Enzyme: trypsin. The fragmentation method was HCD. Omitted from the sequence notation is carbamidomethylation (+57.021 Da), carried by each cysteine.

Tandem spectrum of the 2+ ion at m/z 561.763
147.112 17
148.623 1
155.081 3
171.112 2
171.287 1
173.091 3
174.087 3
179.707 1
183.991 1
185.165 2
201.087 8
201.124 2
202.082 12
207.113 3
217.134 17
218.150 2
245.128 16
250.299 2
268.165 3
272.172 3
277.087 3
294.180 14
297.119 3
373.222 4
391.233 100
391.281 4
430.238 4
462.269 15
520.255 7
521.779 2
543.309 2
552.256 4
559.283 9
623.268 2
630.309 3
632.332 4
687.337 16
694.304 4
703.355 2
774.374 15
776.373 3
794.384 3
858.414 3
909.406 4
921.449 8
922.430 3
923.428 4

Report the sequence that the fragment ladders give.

The precursor appears at m/z 561.763 with charge 2+; its neutral mass is 1121.511 Da.

Take water plus a proton (19.018) as the start and read the y series from the C-terminus:
y2 272.172: +253.154 = perhaps P + R (order unknown)
y3 373.222: +101.050 = T
y4 430.238: +57.016 = G
y5 559.283: +129.045 = E
y6 630.309: +71.026 = A
y7 687.337: +57.028 = G
y8 774.374: +87.037 = S
y9 921.449: +147.075 = F
MH+ minus the last y ion: 201.07 = perhaps N + S (order unknown)

What the steps support is <201.07>FSGAEGT<253.154>; they leave the rest open.

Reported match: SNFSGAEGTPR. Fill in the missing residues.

SN accounts for the 201.07 gap (calc. 201.075).
PR accounts for the 253.154 gap (calc. 253.154).
The whole peptide comes to 1121.510 Da, against 1121.511 measured.

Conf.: confident, 99%
Fragment ions: 272.172 y2; 373.222 y3; 430.238 y4; 559.283 y5; 630.309 y6; 687.337 y7; 774.374 y8; 921.449 y9; 202.082 b2; 174.087 a2